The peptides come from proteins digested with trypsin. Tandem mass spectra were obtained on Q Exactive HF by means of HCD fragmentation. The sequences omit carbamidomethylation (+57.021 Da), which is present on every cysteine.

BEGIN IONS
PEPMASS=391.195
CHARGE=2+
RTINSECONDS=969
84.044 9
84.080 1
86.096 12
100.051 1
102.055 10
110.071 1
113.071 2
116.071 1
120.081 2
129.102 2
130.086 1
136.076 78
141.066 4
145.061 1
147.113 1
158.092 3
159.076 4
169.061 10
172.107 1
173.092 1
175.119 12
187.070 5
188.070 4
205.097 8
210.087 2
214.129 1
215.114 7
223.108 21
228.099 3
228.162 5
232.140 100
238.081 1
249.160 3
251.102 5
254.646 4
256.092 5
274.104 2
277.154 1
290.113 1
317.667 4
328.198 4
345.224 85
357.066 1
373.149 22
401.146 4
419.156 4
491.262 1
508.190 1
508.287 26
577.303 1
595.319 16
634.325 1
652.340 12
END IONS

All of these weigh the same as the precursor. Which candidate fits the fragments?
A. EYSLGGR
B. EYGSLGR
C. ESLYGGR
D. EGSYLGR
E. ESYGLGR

Option D: EGSYLGR. b and y ions matched in the spectrum: 3 for A, 4 for B, 3 for C, 9 for D and 4 for E.

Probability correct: 99%
Peak annotations: 84.044 imm(E-H2O); 86.096 imm(L/I); 102.055 a1+; 136.076 imm(Y); 145.061 int(GS); 158.092 y1-NH3+; 159.076 a2+; 169.061 b2-H2O+; 175.119 y1+; 187.070 b2+; 214.129 y2-H2O+; 215.114 y2-NH3+; 223.108 int(SY-CO); 232.140 y2+; 249.160 int(YL-CO); 251.102 int(SY); 254.646 y4++; 256.092 b3-H2O+; 274.104 b3+; 277.154 int(YL); 317.667 y6-H2O++; 328.198 y3-NH3+; 345.224 y3+; 419.156 b4-H2O+; 491.262 y4-NH3+; 508.287 y4+; 577.303 y5-H2O+; 595.319 y5+; 634.325 y6-H2O+; 652.340 y6+